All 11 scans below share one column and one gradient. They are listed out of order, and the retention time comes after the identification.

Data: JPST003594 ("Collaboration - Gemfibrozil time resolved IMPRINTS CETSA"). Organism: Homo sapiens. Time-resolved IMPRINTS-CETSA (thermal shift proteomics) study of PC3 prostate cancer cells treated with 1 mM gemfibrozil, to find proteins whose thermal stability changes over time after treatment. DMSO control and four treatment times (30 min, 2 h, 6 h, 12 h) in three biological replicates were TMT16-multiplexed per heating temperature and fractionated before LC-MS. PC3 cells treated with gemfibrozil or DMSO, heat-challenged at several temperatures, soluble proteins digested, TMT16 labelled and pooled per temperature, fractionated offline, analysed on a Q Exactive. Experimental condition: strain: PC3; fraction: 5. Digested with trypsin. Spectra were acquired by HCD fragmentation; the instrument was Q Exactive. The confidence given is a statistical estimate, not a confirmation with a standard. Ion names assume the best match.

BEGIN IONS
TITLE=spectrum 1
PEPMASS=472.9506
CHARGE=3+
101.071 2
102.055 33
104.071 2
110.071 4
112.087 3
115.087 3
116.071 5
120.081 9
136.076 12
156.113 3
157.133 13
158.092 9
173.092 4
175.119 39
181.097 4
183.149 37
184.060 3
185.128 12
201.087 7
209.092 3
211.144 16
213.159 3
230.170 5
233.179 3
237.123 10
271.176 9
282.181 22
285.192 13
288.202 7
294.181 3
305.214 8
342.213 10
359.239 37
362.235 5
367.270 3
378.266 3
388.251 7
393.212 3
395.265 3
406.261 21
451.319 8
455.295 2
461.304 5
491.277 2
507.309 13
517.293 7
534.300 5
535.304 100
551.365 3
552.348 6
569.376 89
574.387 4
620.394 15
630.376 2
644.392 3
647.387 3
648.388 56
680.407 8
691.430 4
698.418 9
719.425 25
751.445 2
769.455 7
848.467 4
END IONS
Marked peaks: {"y1 +R": 175.119, "y2 +I": 288.202, "y3 +A": 359.239, "y5 +PI": 569.376, "y5^2": 285.192, "y6 +E": 698.418, "y7 +A": 769.455, "b1 +(tmtpro)-T": 406.261, "b2 +E": 535.304, "b3 +L": 648.388, "b4 +A": 719.425, "b5 +E": 848.467, "y1-NH3": 158.092, "y2-NH3": 271.176, "y3-NH3": 342.213, "y4-NH3": 455.295, "y5-NH3": 552.348, "y6-H2O": 680.407, "y7-H2O": 751.445, "b2-H2O": 517.293, "b3-H2O": 630.376, "a1": 378.266, "a2": 507.309, "a3": 620.394, "a4": 691.430, "LA-CO internal": 157.133, "AE-CO internal": 173.092, "PI-CO internal": 183.149, "LA internal": 185.128, "AE internal": 201.087, "PI internal": 211.144, "PIA internal": 282.181, "PIAI internal": 395.265, "E immonium": 102.055, "R-NH3 immonium": 112.087, "whole tag": 305.214}
Best candidate: (tmtpro)-TELAEPIAIR, firm
RT (min): 50.2

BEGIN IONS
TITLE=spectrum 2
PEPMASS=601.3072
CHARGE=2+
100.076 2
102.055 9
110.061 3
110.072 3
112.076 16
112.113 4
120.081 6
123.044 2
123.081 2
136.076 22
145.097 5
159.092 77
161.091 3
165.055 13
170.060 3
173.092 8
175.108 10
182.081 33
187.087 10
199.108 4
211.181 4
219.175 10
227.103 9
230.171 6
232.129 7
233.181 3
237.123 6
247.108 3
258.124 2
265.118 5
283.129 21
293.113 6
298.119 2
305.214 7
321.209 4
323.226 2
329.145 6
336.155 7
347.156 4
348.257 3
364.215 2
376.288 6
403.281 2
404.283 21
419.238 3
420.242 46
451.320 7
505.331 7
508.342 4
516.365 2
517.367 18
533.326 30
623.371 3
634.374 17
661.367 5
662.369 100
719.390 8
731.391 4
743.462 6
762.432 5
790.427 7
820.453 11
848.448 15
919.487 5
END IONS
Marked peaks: {"y1 +Y": 182.081, "y2 +T": 283.129, "b1 +(tmtpro)-D": 420.242, "b2 +I": 533.326, "b3 +E": 662.369, "b4 +W": 848.448, "b5 +A": 919.487, "y2-H2O": 265.118, "y3-H2O": 336.155, "a2": 505.331, "a3": 634.374, "a4": 820.453, "AT-CO internal": 145.097, "AT internal": 173.092, "WA internal": 258.124, "E immonium": 102.055, "Y immonium": 136.076, "W immonium": 159.092, "whole tag": 305.214}
Best candidate: (tmtpro)-DIEWATY, firm
RT (min): 64.3

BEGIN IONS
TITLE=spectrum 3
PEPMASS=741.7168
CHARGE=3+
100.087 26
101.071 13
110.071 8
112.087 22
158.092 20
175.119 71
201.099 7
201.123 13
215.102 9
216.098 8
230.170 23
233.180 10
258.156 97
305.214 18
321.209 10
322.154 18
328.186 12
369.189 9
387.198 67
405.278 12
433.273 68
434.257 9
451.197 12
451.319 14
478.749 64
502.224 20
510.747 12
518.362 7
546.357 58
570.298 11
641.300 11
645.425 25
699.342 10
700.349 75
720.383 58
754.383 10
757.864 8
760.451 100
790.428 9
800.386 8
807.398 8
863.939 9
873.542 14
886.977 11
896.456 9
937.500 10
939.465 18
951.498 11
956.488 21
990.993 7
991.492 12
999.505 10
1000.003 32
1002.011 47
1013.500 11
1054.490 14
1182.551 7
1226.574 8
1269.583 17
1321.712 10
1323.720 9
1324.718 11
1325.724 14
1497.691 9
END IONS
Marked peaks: {"y1 +R": 175.119, "y2 +M(ox)": 322.154, "y3 +E": 451.197, "y8^2": 510.747, "b1 +(tmtpro)-Q": 433.273, "b2 +L": 546.357, "b3 +V": 645.425, "b4 +D": 760.451, "b5 +I": 873.542, "b13^2": 886.977, "b14^2 +E": 951.498, "y1-NH3": 158.092, "y2-CH4SO": 258.156, "y3-CH4SO": 387.198, "y4-CH4SO": 502.224, "y8-CH4SO": 956.488, "y8-CH4SO^2": 478.749, "a1": 405.278, "a2": 518.362, "prec-CH4SO^3": 720.383, "LVD internal": 328.186, "Q immonium": 101.071, "R-NH3 immonium": 112.087, "whole tag": 305.214}
Best candidate: (tmtpro)-QLVDISQDNALRDEM(ox)R, firm
RT (min): 45.4

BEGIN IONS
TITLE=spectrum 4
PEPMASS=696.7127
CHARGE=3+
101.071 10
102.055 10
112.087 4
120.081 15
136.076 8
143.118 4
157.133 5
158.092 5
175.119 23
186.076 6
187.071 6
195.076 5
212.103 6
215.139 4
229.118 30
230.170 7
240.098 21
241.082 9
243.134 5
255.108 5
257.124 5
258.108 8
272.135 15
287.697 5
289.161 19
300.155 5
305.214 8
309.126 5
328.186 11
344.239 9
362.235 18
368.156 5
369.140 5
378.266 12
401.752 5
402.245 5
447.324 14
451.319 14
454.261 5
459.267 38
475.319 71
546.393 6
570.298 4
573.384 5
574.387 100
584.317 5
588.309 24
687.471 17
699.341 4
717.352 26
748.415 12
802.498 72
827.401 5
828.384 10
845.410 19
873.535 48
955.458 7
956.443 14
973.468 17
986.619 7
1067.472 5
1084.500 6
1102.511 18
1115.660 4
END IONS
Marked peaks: {"y1 +R": 175.119, "y2 +N": 289.161, "y3 +I": 402.245, "y4 +G": 459.267, "y5 +E": 588.309, "y6 +E": 717.352, "y7 +Q": 845.410, "y8 +Q": 973.468, "y9 +E": 1102.511, "b1 +(tmtpro)-G": 362.235, "b2 +I": 475.319, "b3 +V": 574.387, "b4 +L": 687.471, "b5 +D": 802.498, "b6 +A": 873.535, "b7 +L": 986.619, "b8 +E": 1115.660, "y1-NH3": 158.092, "y2-NH3": 272.135, "y5-H2O": 570.298, "y6-H2O": 699.341, "y7-H2O": 827.401, "y7-NH3": 828.384, "y8-H2O": 955.458, "y8-NH3": 956.443, "y9-H2O": 1084.500, "a2": 447.324, "a3": 546.393, "DA internal": 187.071, "LE-CO internal": 215.139, "LD internal": 229.118, "EQ-H2O internal": 240.098, "LE internal": 243.134, "QQ internal": 257.124, "EQ internal": 258.108, "LDA internal": 300.155, "VLD internal": 328.186, "Q immonium": 101.071, "E immonium": 102.055, "R-NH3 immonium": 112.087, "whole tag": 305.214}
Best candidate: (tmtpro)-GIVLDALEQQEEGINR, firm
RT (min): 62.4

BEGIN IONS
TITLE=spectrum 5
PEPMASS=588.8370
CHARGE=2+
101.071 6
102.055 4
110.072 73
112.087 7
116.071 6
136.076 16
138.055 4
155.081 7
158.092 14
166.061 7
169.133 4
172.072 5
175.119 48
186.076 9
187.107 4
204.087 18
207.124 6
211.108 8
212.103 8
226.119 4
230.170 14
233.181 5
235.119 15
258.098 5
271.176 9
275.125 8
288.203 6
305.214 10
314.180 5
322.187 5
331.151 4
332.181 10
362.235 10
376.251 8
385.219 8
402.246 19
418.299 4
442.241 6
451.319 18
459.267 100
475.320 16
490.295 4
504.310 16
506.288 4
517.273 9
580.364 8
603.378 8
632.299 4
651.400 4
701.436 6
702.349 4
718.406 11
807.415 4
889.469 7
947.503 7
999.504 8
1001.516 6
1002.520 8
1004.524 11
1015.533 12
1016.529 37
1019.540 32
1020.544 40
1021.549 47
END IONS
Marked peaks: {"y1 +R": 175.119, "y2 +L": 288.203, "y3 +N": 402.246, "y4 +G": 459.267, "y6 +QD": 702.349, "b1 +(tmtpro)-G": 362.235, "b2 +L": 475.320, "b3 +Q": 603.378, "b4 +D": 718.406, "b6 +GN": 889.469, "y1-NH3": 158.092, "y2-NH3": 271.176, "y3-NH3": 385.219, "y4-NH3": 442.241, "Q immonium": 101.071, "R-NH3 immonium": 112.087, "whole tag": 305.214}
Best candidate: (tmtpro)-GLQDGNLR, firm
RT (min): 33.3

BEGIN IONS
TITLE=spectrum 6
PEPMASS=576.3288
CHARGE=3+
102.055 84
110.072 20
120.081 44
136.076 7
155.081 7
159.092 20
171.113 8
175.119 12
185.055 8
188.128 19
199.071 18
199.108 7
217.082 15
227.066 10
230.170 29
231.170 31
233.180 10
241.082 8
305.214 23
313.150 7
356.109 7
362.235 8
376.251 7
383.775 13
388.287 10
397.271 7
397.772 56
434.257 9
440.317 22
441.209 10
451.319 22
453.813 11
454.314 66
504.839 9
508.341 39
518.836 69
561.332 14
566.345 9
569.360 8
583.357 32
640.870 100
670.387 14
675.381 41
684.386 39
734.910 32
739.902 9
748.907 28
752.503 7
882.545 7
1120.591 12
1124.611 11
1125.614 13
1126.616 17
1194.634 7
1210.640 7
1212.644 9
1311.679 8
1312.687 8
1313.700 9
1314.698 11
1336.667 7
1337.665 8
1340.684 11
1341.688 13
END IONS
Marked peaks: {"y2 +VL": 231.170, "b1 +(tmtpro)-G": 362.235, "b2^2 +K(tmtpro)": 397.772, "b3^2 +I": 454.314, "b4^2 +E": 518.836, "b5^2 +E": 583.357, "b6^2 +D": 640.870, "b7^2 +S": 684.386, "b8^2 +E": 748.907, "b7-H2O^2": 675.381, "b8-H2O^2": 739.902, "E immonium": 102.055, "whole tag": 305.214}
Best candidate: (tmtpro)-GK(tmtpro)IEEDSEVL, firm
RT (min): 48.7

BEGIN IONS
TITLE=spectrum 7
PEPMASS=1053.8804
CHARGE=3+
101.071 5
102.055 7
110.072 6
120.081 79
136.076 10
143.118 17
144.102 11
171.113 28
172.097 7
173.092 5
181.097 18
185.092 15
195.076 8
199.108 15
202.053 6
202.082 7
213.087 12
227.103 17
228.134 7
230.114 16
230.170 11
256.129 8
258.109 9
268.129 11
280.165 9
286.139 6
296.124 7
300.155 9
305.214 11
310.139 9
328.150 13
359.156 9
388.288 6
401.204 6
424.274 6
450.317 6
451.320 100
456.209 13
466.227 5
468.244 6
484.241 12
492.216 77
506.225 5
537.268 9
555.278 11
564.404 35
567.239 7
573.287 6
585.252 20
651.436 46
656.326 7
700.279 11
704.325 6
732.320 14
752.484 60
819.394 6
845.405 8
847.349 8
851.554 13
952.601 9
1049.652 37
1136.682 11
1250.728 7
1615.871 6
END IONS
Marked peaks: {"y1 +K(tmtpro)": 451.320, "y2 +I": 564.404, "y3 +S": 651.436, "y4 +T": 752.484, "y5 +V": 851.554, "y6 +T": 952.601, "y7 +P": 1049.652, "y8 +S": 1136.682, "y9 +N": 1250.728, "b2 +GL": 171.113, "b3 +E": 300.155, "b4 +T": 401.204, "b6 +TA": 573.287, "b5-H2O": 484.241, "b6-H2O": 555.278, "b7-H2O": 656.326, "b8-H2O": 819.394, "a2": 143.118, "TA internal": 173.092, "PT-H2O internal": 181.097, "SP internal": 185.092, "PT internal": 199.108, "NS internal": 202.082, "DP internal": 213.087, "PE internal": 227.103, "LN internal": 228.134, "TQ internal": 230.114, "QE internal": 258.109, "SPT-H2O internal": 268.129, "SPT internal": 286.139, "PET-H2O internal": 310.139, "PET internal": 328.150, "ETQ internal": 359.156, "PETQ internal": 456.209, "TQEF internal": 506.225, "PETQE internal": 585.252, "PETQEF internal": 732.320, "Q immonium": 101.071, "E immonium": 102.055, "F immonium": 120.081, "Y immonium": 136.076, "whole tag": 305.214}
Best candidate: GLETTATYDPETQEFILNSPTVTSIK(tmtpro), firm
RT (min): 66.5

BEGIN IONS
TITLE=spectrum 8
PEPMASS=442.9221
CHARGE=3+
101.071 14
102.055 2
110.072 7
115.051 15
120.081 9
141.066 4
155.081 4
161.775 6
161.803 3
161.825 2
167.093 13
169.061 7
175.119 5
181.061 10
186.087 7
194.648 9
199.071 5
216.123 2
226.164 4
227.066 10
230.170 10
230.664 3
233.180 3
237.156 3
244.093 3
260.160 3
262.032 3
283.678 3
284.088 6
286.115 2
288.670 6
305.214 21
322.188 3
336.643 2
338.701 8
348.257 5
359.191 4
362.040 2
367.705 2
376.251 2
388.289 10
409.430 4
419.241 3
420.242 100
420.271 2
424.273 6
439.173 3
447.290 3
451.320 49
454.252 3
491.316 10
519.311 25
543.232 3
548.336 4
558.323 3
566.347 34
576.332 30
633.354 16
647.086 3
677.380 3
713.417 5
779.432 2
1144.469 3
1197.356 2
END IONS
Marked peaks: {"y1 +K(tmtpro)": 451.320, "y1^2": 226.164, "y2 +D": 566.347, "y2^2": 283.678, "b1 +(tmtpro)-D": 420.242, "b2 +V": 519.311, "b3 +G": 576.332, "b4 +G": 633.354, "y3-NH3": 677.380, "y3-H2O^2": 338.701, "y4-NH3^2": 367.705, "b3-H2O": 558.323, "a2": 491.316, "a3": 548.336, "GG internal": 115.051, "GQ internal": 186.087, "QD internal": 244.093, "Q immonium": 101.071, "whole tag": 305.214}
Best candidate: (tmtpro)-DVGGQDK(tmtpro), firm
RT (min): 30.9

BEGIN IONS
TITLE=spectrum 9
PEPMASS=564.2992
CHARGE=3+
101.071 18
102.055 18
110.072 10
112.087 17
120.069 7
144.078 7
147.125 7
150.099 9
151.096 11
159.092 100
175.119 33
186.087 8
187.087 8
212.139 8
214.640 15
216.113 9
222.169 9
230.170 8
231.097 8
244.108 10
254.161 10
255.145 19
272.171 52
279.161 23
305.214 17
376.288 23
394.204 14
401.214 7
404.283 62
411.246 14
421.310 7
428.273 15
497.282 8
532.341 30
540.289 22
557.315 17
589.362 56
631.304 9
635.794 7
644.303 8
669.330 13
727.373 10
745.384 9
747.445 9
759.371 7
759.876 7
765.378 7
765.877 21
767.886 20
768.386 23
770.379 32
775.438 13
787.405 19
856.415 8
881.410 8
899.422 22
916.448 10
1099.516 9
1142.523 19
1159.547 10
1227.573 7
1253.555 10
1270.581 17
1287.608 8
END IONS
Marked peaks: {"y1 +R": 175.119, "y2 +P": 272.171, "y3 +R": 428.273, "y3^2": 214.640, "y4 +E": 557.315, "y4^2": 279.161, "y6 +TE": 787.405, "y6^2": 394.204, "y7 +E": 916.448, "y9 +GW": 1159.547, "y10 +Q": 1287.608, "y10^2": 644.303, "b1 +(tmtpro)-V": 404.283, "b2 +Q": 532.341, "b3 +G": 589.362, "b4 +W": 775.438, "y2-H2O": 254.161, "y2-NH3": 255.145, "y3-NH3": 411.246, "y4-NH3": 540.289, "y5-NH3": 669.330, "y6-NH3": 770.379, "y7-NH3": 899.422, "y9-NH3": 1142.523, "y10-NH3": 1270.581, "y10-NH3^2": 635.794, "a1": 376.288, "a4": 747.445, "QG internal": 186.087, "GW-CO internal": 216.113, "ET internal": 231.097, "GW internal": 244.108, "Q immonium": 101.071, "E immonium": 102.055, "R-NH3 immonium": 112.087, "W immonium": 159.092, "whole tag": 305.214}
Best candidate: (tmtpro)-VQGWETEERPR, firm
RT (min): 34.8

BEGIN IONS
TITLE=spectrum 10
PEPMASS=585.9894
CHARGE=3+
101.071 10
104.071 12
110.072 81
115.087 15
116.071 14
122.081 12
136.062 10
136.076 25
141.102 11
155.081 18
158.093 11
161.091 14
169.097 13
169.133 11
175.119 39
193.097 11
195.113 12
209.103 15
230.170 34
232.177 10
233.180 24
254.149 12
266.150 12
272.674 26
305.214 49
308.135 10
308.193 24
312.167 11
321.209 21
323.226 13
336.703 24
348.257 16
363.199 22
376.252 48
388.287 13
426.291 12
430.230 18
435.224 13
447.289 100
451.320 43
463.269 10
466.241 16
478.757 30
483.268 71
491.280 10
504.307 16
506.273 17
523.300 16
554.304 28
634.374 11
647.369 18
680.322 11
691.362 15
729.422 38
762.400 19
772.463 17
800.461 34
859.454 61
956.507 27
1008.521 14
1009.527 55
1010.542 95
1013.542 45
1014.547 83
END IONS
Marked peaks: {"y1 +R": 175.119, "y5": 483.268, "y6 +A": 554.304, "y7 +H": 691.362, "y8 +A": 762.400, "y9 +P": 859.454, "y9^2": 430.230, "y10 +P": 956.507, "y10^2": 478.757, "b1 +(tmtpro)-A": 376.252, "b2 +A": 447.289, "b6": 729.422, "b7 +A": 800.461, "y1-NH3": 158.093, "y3-NH3": 312.167, "y5-NH3": 466.241, "a1": 348.257, "a7": 772.463, "AP-CO internal": 141.102, "PG internal": 155.081, "AP internal": 169.097, "PP internal": 195.113, "AH internal": 209.103, "APP internal": 266.150, "H immonium": 110.072, "whole tag": 305.214}
Best candidate: (tmtpro)-AAPAGGAPPAHAPGPGR, firm
RT (min): 27.5

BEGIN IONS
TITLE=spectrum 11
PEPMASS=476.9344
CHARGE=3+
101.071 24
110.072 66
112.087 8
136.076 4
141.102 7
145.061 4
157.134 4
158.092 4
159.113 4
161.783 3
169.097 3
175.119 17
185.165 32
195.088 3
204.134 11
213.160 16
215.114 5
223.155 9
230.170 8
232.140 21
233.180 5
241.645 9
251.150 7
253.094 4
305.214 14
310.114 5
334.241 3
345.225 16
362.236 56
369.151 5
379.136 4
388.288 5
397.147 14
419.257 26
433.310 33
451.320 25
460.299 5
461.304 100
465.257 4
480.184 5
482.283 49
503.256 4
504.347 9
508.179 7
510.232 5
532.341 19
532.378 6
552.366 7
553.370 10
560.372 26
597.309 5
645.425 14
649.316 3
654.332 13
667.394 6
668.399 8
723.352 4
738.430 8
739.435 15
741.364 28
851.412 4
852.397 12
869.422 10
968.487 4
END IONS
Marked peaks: {"y1 +R": 175.119, "y2 +G": 232.140, "y3 +I": 345.225, "y4 +H": 482.283, "y4^2": 241.645, "y5 +D": 597.309, "y6 +G": 654.332, "y7 +S": 741.364, "y8 +Q": 869.422, "y9 +V": 968.487, "b1 +(tmtpro)-G": 362.236, "b2 +V": 461.304, "b3 +V": 560.372, "y1-NH3": 158.092, "y2-NH3": 215.114, "y4-NH3": 465.257, "y7-H2O": 723.352, "y8-H2O": 851.412, "y8-NH3": 852.397, "a1": 334.241, "a2": 433.310, "a3": 532.378, "SG internal": 145.061, "HI-CO internal": 223.155, "HI internal": 251.150, "DH internal": 253.094, "GDH internal": 310.114, "SGDH internal": 397.147, "Q immonium": 101.071, "H immonium": 110.072, "R-NH3 immonium": 112.087, "whole tag": 305.214}
Best candidate: (tmtpro)-GVVQSGDHIGR, firm
RT (min): 27.6